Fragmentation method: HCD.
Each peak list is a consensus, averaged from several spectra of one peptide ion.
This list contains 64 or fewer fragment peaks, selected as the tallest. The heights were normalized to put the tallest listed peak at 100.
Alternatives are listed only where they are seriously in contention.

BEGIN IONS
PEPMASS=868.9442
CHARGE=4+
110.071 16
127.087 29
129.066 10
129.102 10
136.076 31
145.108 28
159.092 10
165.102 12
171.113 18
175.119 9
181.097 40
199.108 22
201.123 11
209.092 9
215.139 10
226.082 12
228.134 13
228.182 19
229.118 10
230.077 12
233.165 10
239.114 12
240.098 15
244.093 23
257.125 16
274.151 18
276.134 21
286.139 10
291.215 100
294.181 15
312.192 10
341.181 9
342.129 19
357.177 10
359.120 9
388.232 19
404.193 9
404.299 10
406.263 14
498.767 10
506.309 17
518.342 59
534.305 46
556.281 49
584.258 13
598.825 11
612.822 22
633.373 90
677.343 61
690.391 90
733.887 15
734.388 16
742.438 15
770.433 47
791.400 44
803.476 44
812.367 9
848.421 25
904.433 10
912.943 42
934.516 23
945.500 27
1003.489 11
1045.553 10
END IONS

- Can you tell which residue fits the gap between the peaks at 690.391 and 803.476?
  The residue matching the gap of 113.085 is leucine or isoleucine (L/I), residue mass 113.084.

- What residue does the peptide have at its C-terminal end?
  K = lysine.

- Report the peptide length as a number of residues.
  27 residues in total.

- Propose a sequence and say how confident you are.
  (+144.10)-EIFVHPEDIELDNEPTLFQQMLGDINK(+144.10)
Probability correct: 99%
Alternatives: none

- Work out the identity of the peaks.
  imm H 110.071
whole tag 145.108
LG internal 171.113
PT-H2O internal 181.097
PT internal 199.108
DI-CO internal 201.123
TL internal 215.139
NE-H2O internal 226.082
IN internal 228.134
DI internal 229.118
DN internal 230.077
NE internal 244.093
QQ internal 257.125
b1 274.151
FQ internal 276.134
LGD internal 286.139
y1 291.215
PTL-H2O internal 294.181
PTL internal 312.192
PED internal 342.129
DNE internal 359.120
y2-NH3 388.232
FQQ internal 404.193
b7++ 498.767
a3 506.309
y3 518.342
b3 534.305
b8++ 556.281
PEDIE internal 584.258
b9++ 612.822
b4 633.373
b10++ 677.343
y5 690.391
b11++ 733.887
b11++ iso1 734.388
a5 742.438
b5 770.433
b12++ 791.400
y6 803.476
b13++ 848.421
b14-NH3++ 904.433
b14++ 912.943
y7 934.516
b16-NH3++ 1003.489
y8-NH3 1045.553

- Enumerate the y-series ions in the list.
  y1, y3, y5, y6 and y7.

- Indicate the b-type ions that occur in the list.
  b1, b3, b4, b5, b7, b8, b9, b10, b11, b12, b13 and b14.